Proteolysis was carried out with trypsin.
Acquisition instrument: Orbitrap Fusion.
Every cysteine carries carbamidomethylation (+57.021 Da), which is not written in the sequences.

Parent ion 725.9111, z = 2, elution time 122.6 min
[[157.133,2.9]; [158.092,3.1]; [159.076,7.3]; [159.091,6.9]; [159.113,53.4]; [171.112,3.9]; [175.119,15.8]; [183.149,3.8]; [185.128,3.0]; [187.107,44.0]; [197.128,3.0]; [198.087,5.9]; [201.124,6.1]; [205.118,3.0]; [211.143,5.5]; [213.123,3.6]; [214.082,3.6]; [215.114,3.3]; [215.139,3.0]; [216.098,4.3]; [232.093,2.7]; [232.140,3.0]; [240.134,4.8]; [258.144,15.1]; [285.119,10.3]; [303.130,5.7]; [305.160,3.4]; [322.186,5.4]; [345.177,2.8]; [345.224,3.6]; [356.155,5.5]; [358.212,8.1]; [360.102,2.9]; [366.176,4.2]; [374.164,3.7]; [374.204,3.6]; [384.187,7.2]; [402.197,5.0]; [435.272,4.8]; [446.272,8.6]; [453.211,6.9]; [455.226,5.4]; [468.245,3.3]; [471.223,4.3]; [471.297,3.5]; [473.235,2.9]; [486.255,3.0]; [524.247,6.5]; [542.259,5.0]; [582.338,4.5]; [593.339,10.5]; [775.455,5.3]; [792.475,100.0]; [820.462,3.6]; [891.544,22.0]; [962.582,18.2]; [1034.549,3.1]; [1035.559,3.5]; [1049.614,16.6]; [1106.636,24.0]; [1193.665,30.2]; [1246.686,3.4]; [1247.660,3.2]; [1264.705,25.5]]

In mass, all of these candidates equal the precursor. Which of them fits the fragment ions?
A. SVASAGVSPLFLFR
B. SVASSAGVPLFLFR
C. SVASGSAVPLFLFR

Answer: C, SVASGSAVPLFLFR.

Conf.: 0.90
Peak annotations: 158.09 y1-NH3 | 159.08 int(AS) | 159.11 a2 | 171.11 int(VA) | 175.12 y1 | 183.15 int(PL-CO) | 187.11 b2 | 197.13 int(VP) | 198.09 int(ASG-H2O) | 211.14 int(PL) | 214.08 int(SGS-H2O) | 216.10 int(ASG) | 232.09 int(SGS) | 240.13 b3-H2O | 258.14 b3 | 303.13 int(ASGS) | 305.16 y2-NH3 | 322.19 y2 | 345.18 b4 | 358.21 int(PLF) | 374.20 a5 | 384.19 b5-H2O | 402.20 b5 | 435.27 y3 | 446.27 y7 2+ | 471.22 b6-H2O | 471.30 int(PLFL) | 542.26 b7-H2O | 582.34 y4 | 775.46 y6-NH3 | 792.48 y6 | 891.54 y7 | 962.58 y8 | 1049.61 y9 | 1106.64 y10 | 1193.67 y11 | 1246.69 y12-H2O | 1264.71 y12